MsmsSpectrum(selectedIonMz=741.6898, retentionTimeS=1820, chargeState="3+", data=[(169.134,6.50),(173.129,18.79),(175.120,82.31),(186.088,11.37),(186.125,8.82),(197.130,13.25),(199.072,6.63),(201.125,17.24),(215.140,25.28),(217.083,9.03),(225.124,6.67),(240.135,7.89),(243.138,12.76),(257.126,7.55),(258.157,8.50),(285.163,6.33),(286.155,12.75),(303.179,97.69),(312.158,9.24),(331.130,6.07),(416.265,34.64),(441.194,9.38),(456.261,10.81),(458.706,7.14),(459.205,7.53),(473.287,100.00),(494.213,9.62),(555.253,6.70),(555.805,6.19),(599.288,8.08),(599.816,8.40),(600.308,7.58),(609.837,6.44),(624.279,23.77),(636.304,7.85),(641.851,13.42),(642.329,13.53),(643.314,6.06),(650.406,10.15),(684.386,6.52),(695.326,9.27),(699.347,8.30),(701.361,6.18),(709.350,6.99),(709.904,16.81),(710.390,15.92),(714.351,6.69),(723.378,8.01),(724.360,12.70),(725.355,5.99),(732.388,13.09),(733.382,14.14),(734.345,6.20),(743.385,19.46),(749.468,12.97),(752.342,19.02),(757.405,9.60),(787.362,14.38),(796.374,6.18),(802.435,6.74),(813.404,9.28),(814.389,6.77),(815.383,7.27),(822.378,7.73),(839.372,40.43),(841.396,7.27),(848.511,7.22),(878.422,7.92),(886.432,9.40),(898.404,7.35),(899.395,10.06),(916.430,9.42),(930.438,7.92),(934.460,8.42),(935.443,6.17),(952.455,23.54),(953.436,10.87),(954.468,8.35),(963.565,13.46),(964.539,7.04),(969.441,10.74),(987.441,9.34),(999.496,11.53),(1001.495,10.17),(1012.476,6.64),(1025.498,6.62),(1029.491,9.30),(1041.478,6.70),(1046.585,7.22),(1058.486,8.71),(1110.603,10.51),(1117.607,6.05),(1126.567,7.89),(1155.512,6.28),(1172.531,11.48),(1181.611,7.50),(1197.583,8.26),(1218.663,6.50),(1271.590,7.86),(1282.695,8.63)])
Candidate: ELSENSQQAANVLSGAC(+47.98)GLQR (0.90)
Modified residues: trioxidation on C17; Calculated mass: 2222.0233 Da; Mass error: +10.9 ppm; Taxon: Homo sapiens; Residues whose order the peaks leave open: E1-L2, S3-E4, N5-A9
Peak identities: internal LS-CO = 173.129; y1+ = 175.120; internal AN = 186.088; internal SE-H2O = 199.072; internal LS = 201.125; a2+ = 215.140; internal SE = 217.083; b2-H2O+ = 225.124; b2+ = 243.138; internal QQ = 257.126; y2-NH3+ = 286.155; y2+ = 303.179; b3-H2O+ = 312.158; y3+ = 416.265; b4-H2O+ = 441.194; y4-NH3+ = 456.261; b4+ = 459.205; y4+ = 473.287; b5-H2O+ = 555.253; y5+ = 624.279; y6+ = 695.326; y14-H2O++ = 709.350; y7+ = 752.342; y8+ = 839.372; b8-H2O+ = 898.404; y9-H2O+ = 934.460; y9-NH3+ = 935.443; y9+ = 952.455; b9-H2O+ = 969.441; b9+ = 987.441; b10+ = 1058.486; b11-NH3+ = 1155.512; b11+ = 1172.531; b12+ = 1271.590

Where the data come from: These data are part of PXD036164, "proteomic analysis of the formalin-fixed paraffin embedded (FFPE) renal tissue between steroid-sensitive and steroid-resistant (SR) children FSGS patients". Derived from Homo sapiens. Sample conditions: material: kidney biopsy, formalin-fixed paraffin-embedded; clinical group: focal segmental glomerulosclerosis (children). Digest: trypsin. Spectra were recorded on Q Exactive HF using HCD fragmentation.